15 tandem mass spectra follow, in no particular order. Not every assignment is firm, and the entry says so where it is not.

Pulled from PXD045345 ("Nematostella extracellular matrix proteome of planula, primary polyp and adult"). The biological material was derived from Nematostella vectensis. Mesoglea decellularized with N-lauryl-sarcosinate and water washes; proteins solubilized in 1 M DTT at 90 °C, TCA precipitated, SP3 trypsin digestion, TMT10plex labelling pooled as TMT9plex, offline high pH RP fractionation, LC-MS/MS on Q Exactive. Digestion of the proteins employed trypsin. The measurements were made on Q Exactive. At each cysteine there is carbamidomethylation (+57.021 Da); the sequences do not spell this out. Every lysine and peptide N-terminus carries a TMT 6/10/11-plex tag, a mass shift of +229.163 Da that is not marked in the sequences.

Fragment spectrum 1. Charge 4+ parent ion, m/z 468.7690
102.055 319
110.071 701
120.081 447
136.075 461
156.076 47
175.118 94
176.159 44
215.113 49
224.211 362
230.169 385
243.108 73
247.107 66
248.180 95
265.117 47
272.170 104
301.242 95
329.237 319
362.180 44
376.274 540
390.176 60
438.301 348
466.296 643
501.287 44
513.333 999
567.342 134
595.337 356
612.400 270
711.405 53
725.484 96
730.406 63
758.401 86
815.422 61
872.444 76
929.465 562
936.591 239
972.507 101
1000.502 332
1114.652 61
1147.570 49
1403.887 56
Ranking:
  VHEYGGGAFLVHK (confidence 0.99)
Annotated peaks: imm(E) at 102.055, imm(H) at 110.071, imm(F) at 120.081, imm(Y) at 136.075, cleaved tag at 230.169, GGGA internal at 243.108, a1 at 301.242, b1 at 329.237, y1 at 376.274, a2 at 438.301, b2 at 466.296, y2 at 513.333, a3 at 567.342, b3 at 595.337, y3 at 612.400, y4 at 725.484, a4 at 730.406, b4 at 758.401, b5 at 815.422, b6 at 872.444, b7 at 929.465, a8 at 972.507, b8 at 1000.502, y9 at 1114.652, b9 at 1147.570

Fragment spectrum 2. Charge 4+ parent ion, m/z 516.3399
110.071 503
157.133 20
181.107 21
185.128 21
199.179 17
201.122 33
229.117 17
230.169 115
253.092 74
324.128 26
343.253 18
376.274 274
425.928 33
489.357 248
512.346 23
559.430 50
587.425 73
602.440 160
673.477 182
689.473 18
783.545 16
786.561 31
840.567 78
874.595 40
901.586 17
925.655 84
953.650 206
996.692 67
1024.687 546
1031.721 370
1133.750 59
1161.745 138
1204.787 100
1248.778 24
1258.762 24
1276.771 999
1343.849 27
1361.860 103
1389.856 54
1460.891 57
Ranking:
  KPVGLAHDIALIK (confidence 0.99)
Annotated peaks: imm(H) at 110.071, LA-CO internal at 157.133, LA internal at 185.128, DI-CO internal at 201.122, DI internal at 229.117, cleaved tag at 230.169, HD internal at 253.092, AHD internal at 324.128, y1 at 376.274, y2 at 489.357, a1 at 559.430, b1 at 587.425, y3 at 602.440, y4 at 673.477, b3 at 783.545, y5 at 786.561, b4 at 840.567, y6 at 901.586, a5 at 925.655, b5 at 953.650, a6 at 996.692, b6 at 1024.687, a7 at 1133.750, b7 at 1161.745, a8 at 1248.778, b8-H2O at 1258.762, b8 at 1276.771, a9 at 1361.860, b9 at 1389.856, b10 at 1460.891

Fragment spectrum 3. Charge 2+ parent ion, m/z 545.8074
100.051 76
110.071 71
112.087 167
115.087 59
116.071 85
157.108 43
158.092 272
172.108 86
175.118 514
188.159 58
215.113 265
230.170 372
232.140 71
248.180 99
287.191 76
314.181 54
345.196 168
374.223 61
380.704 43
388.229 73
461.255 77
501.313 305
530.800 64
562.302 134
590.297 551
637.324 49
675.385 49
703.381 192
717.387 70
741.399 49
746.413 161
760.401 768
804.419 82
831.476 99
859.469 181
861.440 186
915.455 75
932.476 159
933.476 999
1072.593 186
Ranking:
  GSSELGVGR (confidence 0.99)
Annotated peaks: imm(R-NH3) at 112.087, y1-H2O at 157.108, y1-NH3 at 158.092, y1 at 175.118, y2-NH3 at 215.113, cleaved tag at 230.170, y2 at 232.140, b1 at 287.191, y3-NH3 at 314.181, b2 at 374.223, y4 at 388.229, b3 at 461.255, y5 at 501.313, a4 at 562.302, b4 at 590.297, a5 at 675.385, b5 at 703.381, y7 at 717.387, b6 at 760.401, y8 at 804.419, a7 at 831.476, b7 at 859.469

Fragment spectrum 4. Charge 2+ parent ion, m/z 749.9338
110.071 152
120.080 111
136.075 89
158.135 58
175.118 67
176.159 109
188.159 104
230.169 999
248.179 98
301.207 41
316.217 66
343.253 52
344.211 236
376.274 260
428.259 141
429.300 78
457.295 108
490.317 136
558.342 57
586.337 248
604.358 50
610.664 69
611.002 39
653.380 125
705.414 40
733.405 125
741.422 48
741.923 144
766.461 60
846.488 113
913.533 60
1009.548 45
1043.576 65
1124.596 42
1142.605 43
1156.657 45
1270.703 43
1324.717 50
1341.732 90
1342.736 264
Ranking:
  NLEFLYNK (confidence 0.99)
Annotated peaks: imm(F) at 120.080, imm(Y) at 136.075, cleaved tag at 230.169, a1 at 316.217, b1 at 344.211, y1 at 376.274, a2 at 429.300, b2 at 457.295, y2 at 490.317, a3 at 558.342, b3 at 586.337, y3 at 653.380, a4 at 705.414, b4 at 733.405, p-NH3++ at 741.422, y4 at 766.461, b5 at 846.488, y5 at 913.533, b6 at 1009.548

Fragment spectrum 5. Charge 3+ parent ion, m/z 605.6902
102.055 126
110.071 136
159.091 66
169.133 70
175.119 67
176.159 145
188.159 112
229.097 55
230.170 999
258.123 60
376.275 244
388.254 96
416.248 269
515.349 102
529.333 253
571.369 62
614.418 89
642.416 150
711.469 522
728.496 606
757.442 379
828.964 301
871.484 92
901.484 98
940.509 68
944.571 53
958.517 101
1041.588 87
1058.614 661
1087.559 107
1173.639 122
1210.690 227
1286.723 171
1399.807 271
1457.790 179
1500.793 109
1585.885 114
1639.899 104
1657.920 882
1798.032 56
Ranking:
  WLIDNSEPVRK (confidence 0.99)
Annotated peaks: imm(E) at 102.055, imm(W) at 159.091, cleaved tag at 230.170, y1 at 376.275, a1 at 388.254, b1 at 416.248, y2-NH3 at 515.349, b2 at 529.333, a3 at 614.418, b3 at 642.416, y4-NH3 at 711.469, y4 at 728.496, b4 at 757.442, b5 at 871.484, b6-H2O at 940.509, y6 at 944.571, b6 at 958.517, y7-NH3 at 1041.588, y7 at 1058.614, b7 at 1087.559, y8 at 1173.639, y9 at 1286.723, y10 at 1399.807

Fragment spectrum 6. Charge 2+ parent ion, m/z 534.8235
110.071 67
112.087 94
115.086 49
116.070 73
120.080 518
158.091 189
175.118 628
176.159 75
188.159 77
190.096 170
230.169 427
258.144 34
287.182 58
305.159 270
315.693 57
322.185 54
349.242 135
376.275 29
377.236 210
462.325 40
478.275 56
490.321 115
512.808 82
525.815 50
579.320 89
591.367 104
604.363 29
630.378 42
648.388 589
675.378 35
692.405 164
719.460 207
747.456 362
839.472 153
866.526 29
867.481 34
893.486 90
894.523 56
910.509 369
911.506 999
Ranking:
  FLTGVFR (confidence 0.99)
Annotated peaks: imm(R-NH3) at 112.087, imm(F) at 120.080, y1-NH3 at 158.091, y1 at 175.118, cleaved tag at 230.169, TGV internal at 258.144, y2-NH3 at 305.159, y2 at 322.185, a1 at 349.242, b1 at 377.236, a2 at 462.325, y4 at 478.275, b2 at 490.321, p-H2O++ at 525.815, y5 at 579.320, b3 at 591.367, b4-H2O at 630.378, b4 at 648.388, y6-NH3 at 675.378, y6 at 692.405, a5 at 719.460, b5 at 747.456, a6 at 866.526, b6 at 894.523

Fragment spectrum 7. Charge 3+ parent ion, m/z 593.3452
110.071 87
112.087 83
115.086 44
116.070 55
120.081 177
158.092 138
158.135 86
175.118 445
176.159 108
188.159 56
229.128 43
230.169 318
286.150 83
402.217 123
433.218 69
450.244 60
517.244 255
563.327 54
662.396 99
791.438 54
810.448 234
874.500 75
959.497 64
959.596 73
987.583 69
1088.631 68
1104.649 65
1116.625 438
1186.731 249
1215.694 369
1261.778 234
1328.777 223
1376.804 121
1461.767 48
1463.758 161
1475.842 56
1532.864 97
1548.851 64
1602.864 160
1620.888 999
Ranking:
  GDDKLEVIFGAR (confidence 0.99)
Annotated peaks: imm(R-NH3) at 112.087, imm(F) at 120.081, y1-NH3 at 158.092, y1 at 175.118, y2-NH3 at 229.128, cleaved tag at 230.169, y3-NH3 at 286.150, b2 at 402.217, y4-NH3 at 433.218, y4 at 450.244, b3 at 517.244, y5 at 563.327, y6 at 662.396, y7 at 791.438, b4 at 874.500, b5 at 987.583, a6 at 1088.631, b6 at 1116.625, b7 at 1215.694, y9 at 1261.778, b8 at 1328.777, y10 at 1376.804, b9 at 1475.842, b10 at 1532.864

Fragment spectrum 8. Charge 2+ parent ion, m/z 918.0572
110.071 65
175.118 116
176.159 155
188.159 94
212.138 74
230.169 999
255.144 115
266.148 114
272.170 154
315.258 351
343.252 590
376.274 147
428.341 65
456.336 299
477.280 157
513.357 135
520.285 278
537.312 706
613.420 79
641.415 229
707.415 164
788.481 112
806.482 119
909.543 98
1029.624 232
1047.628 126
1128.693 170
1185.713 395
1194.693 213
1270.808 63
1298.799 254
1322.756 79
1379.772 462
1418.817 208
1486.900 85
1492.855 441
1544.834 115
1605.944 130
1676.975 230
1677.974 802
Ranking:
  LLGQFQLVGIPPAPR (confidence 0.99)
Annotated peaks: y1 at 175.118, cleaved tag at 230.169, y2-NH3 at 255.144, PPA internal at 266.148, y2 at 272.170, a1 at 315.258, b1 at 343.252, a2 at 428.341, b2 at 456.336, b3 at 513.357, y5-NH3 at 520.285, y5 at 537.312, a4 at 613.420, b4 at 641.415, y7 at 707.415, b5 at 788.481, y8 at 806.482, p-NH3++ at 909.543, b7 at 1029.624, y10 at 1047.628, b8 at 1128.693, b9 at 1185.713, y11 at 1194.693, a10 at 1270.808, b10 at 1298.799, y12 at 1322.756, y13 at 1379.772, y14 at 1492.855

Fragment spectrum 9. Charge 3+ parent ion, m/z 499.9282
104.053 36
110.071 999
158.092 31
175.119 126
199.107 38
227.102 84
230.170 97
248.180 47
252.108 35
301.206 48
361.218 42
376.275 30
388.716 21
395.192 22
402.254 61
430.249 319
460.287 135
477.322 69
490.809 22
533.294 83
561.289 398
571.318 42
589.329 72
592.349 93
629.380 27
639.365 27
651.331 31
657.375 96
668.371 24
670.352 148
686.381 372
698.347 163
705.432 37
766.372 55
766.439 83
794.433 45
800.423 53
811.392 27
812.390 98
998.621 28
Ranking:
  AEMHNPEVSVR (confidence 0.99)
Annotated peaks: imm(M) at 104.053, imm(H) at 110.071, y1-NH3 at 158.092, y1 at 175.119, PE-CO internal at 199.107, PE internal at 227.102, cleaved tag at 230.170, HN internal at 252.108, b1 at 301.206, y3 at 361.218, a2 at 402.254, b2 at 430.249, y4 at 460.287, a3 at 533.294, b3 at 561.289, y5-H2O at 571.318, y5 at 589.329, y6-H2O at 668.371, a4 at 670.352, y6 at 686.381, b4 at 698.347, y7 at 800.423, b5 at 812.390

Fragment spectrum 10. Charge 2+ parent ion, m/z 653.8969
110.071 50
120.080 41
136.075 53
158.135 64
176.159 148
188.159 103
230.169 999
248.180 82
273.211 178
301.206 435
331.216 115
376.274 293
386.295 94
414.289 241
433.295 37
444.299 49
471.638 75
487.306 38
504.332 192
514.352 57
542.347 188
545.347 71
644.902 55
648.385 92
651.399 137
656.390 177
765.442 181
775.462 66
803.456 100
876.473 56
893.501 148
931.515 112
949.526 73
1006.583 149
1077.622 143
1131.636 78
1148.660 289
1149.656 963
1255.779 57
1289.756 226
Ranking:
  ALQNFQK (confidence 0.99)
Annotated peaks: imm(F) at 120.080, cleaved tag at 230.169, a1 at 273.211, b1 at 301.206, y1 at 376.274, a2 at 386.295, b2 at 414.289, y2-NH3 at 487.306, y2 at 504.332, a3 at 514.352, b3 at 542.347, y3 at 651.399, b4 at 656.390, y4 at 765.442, a5 at 775.462, b5 at 803.456, y5-NH3 at 876.473, y5 at 893.501, b6 at 931.515, y6 at 1006.583

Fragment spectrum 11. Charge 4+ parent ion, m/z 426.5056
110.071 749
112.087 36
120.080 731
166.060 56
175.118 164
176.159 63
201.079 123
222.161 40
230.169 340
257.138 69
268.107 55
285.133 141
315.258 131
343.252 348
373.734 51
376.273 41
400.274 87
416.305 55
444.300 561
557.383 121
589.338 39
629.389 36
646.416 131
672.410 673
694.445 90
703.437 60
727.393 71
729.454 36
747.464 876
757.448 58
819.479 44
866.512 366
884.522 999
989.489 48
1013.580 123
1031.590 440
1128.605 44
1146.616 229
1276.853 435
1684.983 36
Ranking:
  LTLDFHTNKR (confidence 0.99)
Annotated peaks: imm(H) at 110.071, imm(R-NH3) at 112.087, imm(F) at 120.080, y1 at 175.118, cleaved tag at 230.169, FH-CO internal at 257.138, FH internal at 285.133, a1 at 315.258, b1 at 343.252, a2 at 416.305, b2 at 444.300, b3 at 557.383, y3-NH3 at 629.389, y3 at 646.416, b4 at 672.410, y4-H2O at 729.454, y4 at 747.464, b5 at 819.479, y5-H2O at 866.512, y5 at 884.522, y6-H2O at 1013.580, y6 at 1031.590, y7-H2O at 1128.605, y7 at 1146.616

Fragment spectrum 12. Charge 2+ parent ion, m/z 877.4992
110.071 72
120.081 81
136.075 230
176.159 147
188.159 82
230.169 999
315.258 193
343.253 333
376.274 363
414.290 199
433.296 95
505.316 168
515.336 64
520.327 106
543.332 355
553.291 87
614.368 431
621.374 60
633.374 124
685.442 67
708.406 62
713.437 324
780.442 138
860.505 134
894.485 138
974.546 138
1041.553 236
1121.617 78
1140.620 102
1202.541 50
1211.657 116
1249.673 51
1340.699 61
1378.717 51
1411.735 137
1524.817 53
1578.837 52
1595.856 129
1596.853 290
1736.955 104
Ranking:
  LAEAVFNFQEK (confidence 0.99)
Annotated peaks: imm(F) at 120.081, cleaved tag at 230.169, a1 at 315.258, b1 at 343.253, y1 at 376.274, b2 at 414.290, y2 at 505.316, a3 at 515.336, b3 at 543.332, b4 at 614.368, y3 at 633.374, a5 at 685.442, b5 at 713.437, y4 at 780.442, b6 at 860.505, y5 at 894.485, b7 at 974.546, y6 at 1041.553, b8 at 1121.617, y7 at 1140.620, y8 at 1211.657, b9 at 1249.673, y9 at 1340.699, b10 at 1378.717, y10 at 1411.735

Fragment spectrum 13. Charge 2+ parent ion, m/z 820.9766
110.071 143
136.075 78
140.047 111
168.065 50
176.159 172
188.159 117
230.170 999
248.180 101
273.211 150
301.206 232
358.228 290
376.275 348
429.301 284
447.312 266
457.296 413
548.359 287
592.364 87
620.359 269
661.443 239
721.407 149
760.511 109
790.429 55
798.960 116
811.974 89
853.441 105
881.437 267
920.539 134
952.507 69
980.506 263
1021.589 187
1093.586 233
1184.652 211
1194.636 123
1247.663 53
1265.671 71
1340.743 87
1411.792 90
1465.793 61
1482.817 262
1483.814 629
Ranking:
  AGVYTCVLTAK (confidence 0.99)
Annotated peaks: imm(Y) at 136.075, cleaved tag at 230.170, a1 at 273.211, b1 at 301.206, b2 at 358.228, y1 at 376.275, a3 at 429.301, y2 at 447.312, b3 at 457.296, y3 at 548.359, a4 at 592.364, b4 at 620.359, y4 at 661.443, b5 at 721.407, y5 at 760.511, p-H2O++ at 811.974, a6 at 853.441, b6 at 881.437, y6 at 920.539, a7 at 952.507, b7 at 980.506, y7 at 1021.589, b8 at 1093.586, y8 at 1184.652, b9 at 1194.636, b10-H2O at 1247.663, b10 at 1265.671, y10 at 1340.743

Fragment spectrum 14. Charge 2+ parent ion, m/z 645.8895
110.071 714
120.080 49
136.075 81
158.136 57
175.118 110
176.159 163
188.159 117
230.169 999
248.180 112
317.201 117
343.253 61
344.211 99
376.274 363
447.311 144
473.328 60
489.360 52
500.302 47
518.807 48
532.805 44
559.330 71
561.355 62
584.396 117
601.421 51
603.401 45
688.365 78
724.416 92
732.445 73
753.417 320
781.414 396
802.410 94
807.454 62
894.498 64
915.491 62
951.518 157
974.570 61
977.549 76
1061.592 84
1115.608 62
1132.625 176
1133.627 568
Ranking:
  LSEENIK (confidence 0.70)
  SEINELK (confidence 0.15)
The fragments do not clearly separate these candidates.
Annotated peaks, assuming the first: cleaved tag at 230.169, b1 at 343.253, y1 at 376.274, y2 at 489.360, b3 at 559.330, y3 at 603.401, b4 at 688.365, y4 at 732.445, b5 at 802.410, b6 at 915.491

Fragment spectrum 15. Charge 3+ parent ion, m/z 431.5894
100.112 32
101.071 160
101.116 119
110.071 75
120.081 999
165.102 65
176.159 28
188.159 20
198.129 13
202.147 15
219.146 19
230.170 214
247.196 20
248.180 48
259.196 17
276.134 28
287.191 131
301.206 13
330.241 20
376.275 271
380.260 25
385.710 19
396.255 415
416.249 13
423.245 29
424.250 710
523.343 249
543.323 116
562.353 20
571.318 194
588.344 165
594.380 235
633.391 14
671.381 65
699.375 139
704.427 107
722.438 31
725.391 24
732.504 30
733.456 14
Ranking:
  GHFQAFK (confidence 0.99)
Annotated peaks: imm(Q) at 101.071, imm(H) at 110.071, imm(F) at 120.081, cleaved tag at 230.170, a1 at 259.196, FQ internal at 276.134, b1 at 287.191, y1 at 376.275, b5++ at 385.710, a2 at 396.255, b2 at 424.250, y2 at 523.343, a3 at 543.323, b3 at 571.318, y3 at 594.380, a4 at 671.381, b4 at 699.375, y4-H2O at 704.427, y4 at 722.438